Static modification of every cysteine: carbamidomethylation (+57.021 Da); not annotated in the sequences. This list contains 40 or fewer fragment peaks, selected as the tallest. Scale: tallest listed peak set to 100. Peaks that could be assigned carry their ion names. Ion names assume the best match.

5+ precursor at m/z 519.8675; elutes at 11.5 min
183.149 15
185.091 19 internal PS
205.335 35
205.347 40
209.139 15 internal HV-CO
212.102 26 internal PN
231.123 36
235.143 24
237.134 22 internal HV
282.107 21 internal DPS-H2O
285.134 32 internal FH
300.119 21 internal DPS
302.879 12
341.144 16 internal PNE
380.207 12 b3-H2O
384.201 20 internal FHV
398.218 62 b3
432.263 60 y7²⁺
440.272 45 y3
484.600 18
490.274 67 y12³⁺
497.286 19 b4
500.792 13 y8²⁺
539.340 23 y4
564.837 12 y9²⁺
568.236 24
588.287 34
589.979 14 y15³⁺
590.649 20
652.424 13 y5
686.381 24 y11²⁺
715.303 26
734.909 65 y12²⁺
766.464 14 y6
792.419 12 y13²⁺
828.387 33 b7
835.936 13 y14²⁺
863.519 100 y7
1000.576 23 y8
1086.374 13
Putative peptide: LFHVSEDPSDPNEKHPNLVHKR
Estimated confidence: confident
Runners-up: none
Modified residues: none | Explained intensity: 73% | Backbone bonds with an ion: 14 of 21 | Protein match: Glycogen debranching enzyme (Agl, F8VPN4) | Position in protein: 1338-1359 | Measured neutral mass: 2594.301 Da | Order not shown by the fragments: L1-H3, S5-D7, N12-E13, H20-R22

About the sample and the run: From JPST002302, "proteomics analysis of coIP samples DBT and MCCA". The sample was prepared from Mus musculus. Peptides were generated by digestion with trypsin. Spectra were acquired by HCD fragmentation; the instrument was Q Exactive.